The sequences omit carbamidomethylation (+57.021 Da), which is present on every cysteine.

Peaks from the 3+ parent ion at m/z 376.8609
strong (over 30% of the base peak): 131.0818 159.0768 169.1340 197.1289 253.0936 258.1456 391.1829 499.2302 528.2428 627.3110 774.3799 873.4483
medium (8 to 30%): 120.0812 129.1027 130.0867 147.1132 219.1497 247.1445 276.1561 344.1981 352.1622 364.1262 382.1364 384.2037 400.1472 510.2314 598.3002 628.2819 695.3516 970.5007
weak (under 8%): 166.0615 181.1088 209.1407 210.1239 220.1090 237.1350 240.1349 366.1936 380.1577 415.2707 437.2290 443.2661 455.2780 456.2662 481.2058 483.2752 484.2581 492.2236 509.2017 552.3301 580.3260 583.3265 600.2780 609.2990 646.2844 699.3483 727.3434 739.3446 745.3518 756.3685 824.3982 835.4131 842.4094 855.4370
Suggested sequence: GTPVFVHDEK
Conf.: 99%
PTMs: none
Monoisotopic mass: 1127.5611 Da
Mass error: -0.2 ppm
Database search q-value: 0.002
Organism: Trichoplusia ni
Measured neutral mass: 1127.561 Da
Stretches of unproven order: G1-T2
Fragment assignments:
ion	m/z
imm F	120.08
y1-H2O	129.10
y1-NH3	130.09
a2	131.08
y1	147.11
b2	159.08
PV-CO internal	169.13
PV internal	197.13
VH-CO internal	209.14
VF-CO internal	219.15
VH internal	237.14
VF internal	247.14
HD internal	253.09
y2-H2O	258.15
y2	276.16
PVF internal	344.20
VHD internal	352.16
HDE-H2O internal	364.13
HDE internal	382.14
FVH internal	384.20
y3	391.18
y7 2+	437.23
PVFV internal	443.27
VHDE internal	481.21
VFVH internal	483.28
b5-H2O	484.26
FVHD internal	499.23
y4-H2O	510.23
y4	528.24
PVFVH internal	580.33
b6-H2O	583.33
y5-H2O	609.30
y5	627.31
PVFVHD internal	695.35
y6-H2O	756.37
y6	774.38
b8-H2O	835.41
y7-H2O	855.44
y7	873.45
y8	970.50

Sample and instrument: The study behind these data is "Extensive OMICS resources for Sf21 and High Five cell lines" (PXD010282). The study's record names Spodoptera frugiperda and Trichoplusia ni. Sample conditions: strain: High Five; material: cells; extract: tryptic peptides, high pH reversed-phase prefractionated; method: MaxQuant Andromeda peak list, HCD FTMS. The enzyme used for digestion was trypsin. Charge deconvolution was applied to those fragments whose charge was readable.